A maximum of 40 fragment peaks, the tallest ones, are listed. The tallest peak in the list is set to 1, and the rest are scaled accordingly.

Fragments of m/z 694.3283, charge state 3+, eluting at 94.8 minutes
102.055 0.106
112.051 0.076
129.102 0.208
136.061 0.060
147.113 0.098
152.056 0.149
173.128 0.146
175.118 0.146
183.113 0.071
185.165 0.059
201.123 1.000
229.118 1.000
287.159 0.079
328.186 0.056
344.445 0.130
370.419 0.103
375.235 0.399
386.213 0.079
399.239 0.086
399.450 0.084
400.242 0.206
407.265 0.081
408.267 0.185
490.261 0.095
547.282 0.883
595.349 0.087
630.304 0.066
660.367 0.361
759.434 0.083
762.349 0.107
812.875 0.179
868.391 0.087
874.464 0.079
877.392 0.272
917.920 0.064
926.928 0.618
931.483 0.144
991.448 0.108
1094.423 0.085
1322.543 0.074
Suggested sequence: VEVETPEENTGDVIGDLSR + a sodium ion in place of a proton (+21.982 Da) (site open)
Est. probability: 90%
From protein: Elongation factor G (fusA, P0A6N0); Observed mass: 2079.963 Da
Ions assigned:
102.055,imm E
175.118,y1
201.123,a2
229.118,b2
328.186,b3
375.235,y3
490.261,y4
547.282,y5
660.367,y6
759.434,y7
762.349,y14^2
812.875,y15^2
868.391,y16-H2O^2
874.464,y8
877.392,y16^2
917.920,y17-H2O^2
926.928,y17^2
931.483,y9
991.448,y18^2
1322.543,b12

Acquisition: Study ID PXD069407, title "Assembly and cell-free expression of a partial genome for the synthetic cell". Experimental condition: material: cell-free expression reaction (PURE system); time: 16 h at 37 °C; extract: tryptic digest. Protease for the digest: trypsin. Data were collected on Q Exactive.